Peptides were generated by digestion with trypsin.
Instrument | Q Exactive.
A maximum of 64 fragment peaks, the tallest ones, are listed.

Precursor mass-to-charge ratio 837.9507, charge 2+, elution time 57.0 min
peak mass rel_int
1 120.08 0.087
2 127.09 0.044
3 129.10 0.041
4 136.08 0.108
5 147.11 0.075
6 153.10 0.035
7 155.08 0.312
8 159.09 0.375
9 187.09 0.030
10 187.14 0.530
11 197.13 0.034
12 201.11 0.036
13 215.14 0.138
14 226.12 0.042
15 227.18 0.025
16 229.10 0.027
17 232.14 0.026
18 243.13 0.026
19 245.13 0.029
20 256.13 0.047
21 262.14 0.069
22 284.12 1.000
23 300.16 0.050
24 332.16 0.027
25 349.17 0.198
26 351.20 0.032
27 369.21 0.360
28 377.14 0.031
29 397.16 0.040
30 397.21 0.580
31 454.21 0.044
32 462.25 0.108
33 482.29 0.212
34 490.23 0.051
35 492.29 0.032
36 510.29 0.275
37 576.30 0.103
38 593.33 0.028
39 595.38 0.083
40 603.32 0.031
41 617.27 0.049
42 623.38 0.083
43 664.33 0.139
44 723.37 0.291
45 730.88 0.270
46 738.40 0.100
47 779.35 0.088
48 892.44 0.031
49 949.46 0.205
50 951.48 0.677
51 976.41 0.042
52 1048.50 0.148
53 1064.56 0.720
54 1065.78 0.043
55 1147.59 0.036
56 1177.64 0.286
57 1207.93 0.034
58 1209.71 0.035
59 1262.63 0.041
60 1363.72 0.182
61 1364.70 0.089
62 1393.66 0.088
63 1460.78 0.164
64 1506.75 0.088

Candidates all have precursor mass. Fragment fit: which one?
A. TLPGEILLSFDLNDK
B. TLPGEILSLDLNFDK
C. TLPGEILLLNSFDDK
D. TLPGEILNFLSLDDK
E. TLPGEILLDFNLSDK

E, TLPGEILLDFNLSDK. Number of matched b and y ions: 10 for A, 10 for B, 10 for C, 10 for D and 13 for E.

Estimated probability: 99%
Annotated peaks: 120.08: immonium F; 127.09: int(PG-CO); 129.10: y1-H2O; 147.11: y1; 155.08: int(PG); 187.14: a2; 197.13: b2-H2O; 215.14: b2; 227.18: int(IL); 243.13: int(EI); 262.14: y2; 284.12: int(PGE); 300.16: int(GEI); 349.17: y3; 351.20: b4-H2O; 369.21: b4; 377.14: int(DFN); 397.21: int(LPGE); 462.25: y4; 490.23: int(LDFN); 510.29: int(PGEIL); 576.30: y5; 593.33: b6-H2O; 623.38: int(PGEILL); 723.37: y6; 730.88: y13++; 951.48: y8; 1064.56: y9; 1177.64: y10; 1363.72: y12